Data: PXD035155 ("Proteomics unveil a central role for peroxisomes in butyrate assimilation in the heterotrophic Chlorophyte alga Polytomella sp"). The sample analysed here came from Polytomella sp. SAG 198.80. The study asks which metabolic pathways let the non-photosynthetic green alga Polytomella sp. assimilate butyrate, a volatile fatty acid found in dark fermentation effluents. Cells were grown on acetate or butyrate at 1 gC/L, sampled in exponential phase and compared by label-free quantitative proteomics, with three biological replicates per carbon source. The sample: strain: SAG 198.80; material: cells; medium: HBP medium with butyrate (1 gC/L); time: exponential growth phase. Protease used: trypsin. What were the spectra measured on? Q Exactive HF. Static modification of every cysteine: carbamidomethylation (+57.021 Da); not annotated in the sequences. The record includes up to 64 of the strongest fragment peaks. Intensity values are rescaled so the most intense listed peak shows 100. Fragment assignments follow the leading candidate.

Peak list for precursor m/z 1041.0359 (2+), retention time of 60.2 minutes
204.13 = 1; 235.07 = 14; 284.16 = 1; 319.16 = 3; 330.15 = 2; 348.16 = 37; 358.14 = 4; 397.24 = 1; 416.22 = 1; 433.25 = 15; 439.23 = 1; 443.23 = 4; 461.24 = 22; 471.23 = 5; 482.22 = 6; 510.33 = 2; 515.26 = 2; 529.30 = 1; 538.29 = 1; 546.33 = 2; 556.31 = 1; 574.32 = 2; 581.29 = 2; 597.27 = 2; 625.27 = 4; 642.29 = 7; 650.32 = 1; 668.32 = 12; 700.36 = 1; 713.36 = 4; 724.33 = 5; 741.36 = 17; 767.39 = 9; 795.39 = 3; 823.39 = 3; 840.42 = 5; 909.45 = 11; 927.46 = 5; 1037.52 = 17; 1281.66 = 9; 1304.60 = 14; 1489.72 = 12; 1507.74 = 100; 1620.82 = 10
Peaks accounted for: 204.13 = y2 +GK; 319.16 = y3 +N[Deamidated]; 482.22 = y4 +Y; 581.29 = y5 +V; 668.32 = y6 +S; 767.39 = y7 +V; 1037.52 = y10 +GNV; 1281.66 = y12 +MI; 1507.74 = y14 +PE; 1620.82 = y15 +I; 235.07 = b2 +SM[Oxidation]; 348.16 = b3 +L; 461.24 = b4 +I; 574.32 = b5 +I; 650.32 = y6-H2O; 1489.72 = y14-H2O; 284.16 = b3-CH4SO; 330.15 = b3-H2O; 397.24 = b4-CH4SO; 443.23 = b4-H2O; 510.33 = b5-CH4SO; 556.31 = b5-H2O; 433.25 = a4; 546.33 = a5; 358.14 = int PEM; 471.23 = int IPEM; 642.29 = int PEMIGN
Match: SM[Oxidation]LIIPEMIGNVVSVYN[Deamidated]GK, probability 99%
Chemical formula: C92H153N21O29S2 | Precursor error: -0.6 ppm | Explained intensity: 79% | Protein match: 40S ribosomal protein S15 (PPAR00522_LOCUS2500, A0A7S0UPX5) | Location: 93-111